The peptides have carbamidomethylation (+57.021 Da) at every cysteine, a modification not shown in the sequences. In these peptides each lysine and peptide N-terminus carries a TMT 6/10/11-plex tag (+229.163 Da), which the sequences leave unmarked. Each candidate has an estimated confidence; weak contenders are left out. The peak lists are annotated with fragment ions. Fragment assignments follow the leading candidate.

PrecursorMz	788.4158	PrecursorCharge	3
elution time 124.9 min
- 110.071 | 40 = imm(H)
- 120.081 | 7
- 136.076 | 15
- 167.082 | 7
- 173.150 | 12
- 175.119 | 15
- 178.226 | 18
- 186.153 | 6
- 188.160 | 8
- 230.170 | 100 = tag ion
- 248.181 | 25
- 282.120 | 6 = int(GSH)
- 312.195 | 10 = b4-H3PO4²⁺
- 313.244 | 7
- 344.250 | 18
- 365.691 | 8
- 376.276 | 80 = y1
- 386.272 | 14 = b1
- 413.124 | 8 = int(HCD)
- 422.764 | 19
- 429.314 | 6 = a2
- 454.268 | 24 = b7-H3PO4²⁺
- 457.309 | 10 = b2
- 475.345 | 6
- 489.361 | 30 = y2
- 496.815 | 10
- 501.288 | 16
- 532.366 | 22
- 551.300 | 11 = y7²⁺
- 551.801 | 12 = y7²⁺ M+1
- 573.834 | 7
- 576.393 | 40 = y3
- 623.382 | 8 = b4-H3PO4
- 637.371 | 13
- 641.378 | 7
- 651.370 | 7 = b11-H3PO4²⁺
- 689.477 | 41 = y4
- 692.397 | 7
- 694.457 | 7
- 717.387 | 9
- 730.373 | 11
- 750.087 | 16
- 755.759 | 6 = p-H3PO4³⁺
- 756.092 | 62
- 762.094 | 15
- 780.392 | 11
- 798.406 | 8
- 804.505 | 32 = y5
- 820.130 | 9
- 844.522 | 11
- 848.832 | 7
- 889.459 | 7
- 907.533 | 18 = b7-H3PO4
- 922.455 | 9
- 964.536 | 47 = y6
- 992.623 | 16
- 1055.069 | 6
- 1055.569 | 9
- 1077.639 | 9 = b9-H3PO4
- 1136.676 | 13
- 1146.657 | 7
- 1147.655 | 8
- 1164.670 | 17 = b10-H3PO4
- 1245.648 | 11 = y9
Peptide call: RAPS(ph)VANIGSHCDLSLK 0.99
Formula: C92[13C]8H170N27[15N]2O32PS; Calculated monoisotopic mass: 2362.2234 Da; Precursor error: +0.9 ppm; Matched intensity: 54%; Bond coverage: 10 of 16; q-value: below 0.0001; Taxon: Mus musculus; Order not fixed by the main ion series: P3-I8, G9-S10

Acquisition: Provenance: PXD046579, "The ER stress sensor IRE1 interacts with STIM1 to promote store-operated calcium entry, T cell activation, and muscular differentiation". Derived from Mus musculus. Sample details: strain: mouse embryonic fibroblasts; material: cells; medium: 25 mM glucose medium; extract: Fe-NTA phosphopeptide enrichment; mixed genotypes: IRE1 knockout and IRE1 knockout with IRE1-HA re-expression. The enzyme used for digestion was trypsin. Instrument used: Orbitrap Fusion Lumos. Fragmentation used: HCD.